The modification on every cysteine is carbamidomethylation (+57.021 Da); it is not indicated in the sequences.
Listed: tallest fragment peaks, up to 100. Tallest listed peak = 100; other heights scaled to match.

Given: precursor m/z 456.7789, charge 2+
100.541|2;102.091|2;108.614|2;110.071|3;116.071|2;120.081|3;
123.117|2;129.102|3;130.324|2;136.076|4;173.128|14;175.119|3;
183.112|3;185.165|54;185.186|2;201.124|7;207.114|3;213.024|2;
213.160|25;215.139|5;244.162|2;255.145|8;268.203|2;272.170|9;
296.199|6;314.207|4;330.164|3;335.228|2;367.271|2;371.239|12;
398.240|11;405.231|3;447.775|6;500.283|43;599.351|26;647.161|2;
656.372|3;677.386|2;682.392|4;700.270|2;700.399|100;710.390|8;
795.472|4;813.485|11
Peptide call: VLTVEVPR
Certainty: 99%
Elemental formula: C41H73N11O12
Calculated mass: 911.5440 Da
Mass error: -0.8 ppm
Share of listed intensity explained: 85%
Cleavages seen: 7 of 7
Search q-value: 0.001
Organism: Ramazzottius varieornatus
Precursor neutral mass: 911.543 Da
Residues the ladder does not order: none
Labelled peaks: internal TV-CO at 173.13; y1 at 175.12; internal TV-H2O at 183.11; a2 at 185.17; internal TV at 201.12; b2 at 213.16; internal LT at 215.14; y2-NH3 at 255.15; y2 at 272.17; b3-H2O at 296.20; b3 at 314.21; internal TVE at 330.16; y3 at 371.24; y7-H2O^2 at 398.24; precursor-H2O^2 at 447.78; y4 at 500.28; y5 at 599.35; y6-H2O at 682.39; y6 at 700.40; y7-H2O at 795.47; y7 at 813.49

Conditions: The study's record names Ramazzottius varieornatus and Hypsibius exemplaris. The sample: material: storage cells; treatment: starved 48 h. Digest: trypsin. Fragmentation by HCD; spectra measured on Orbitrap Exploris 480.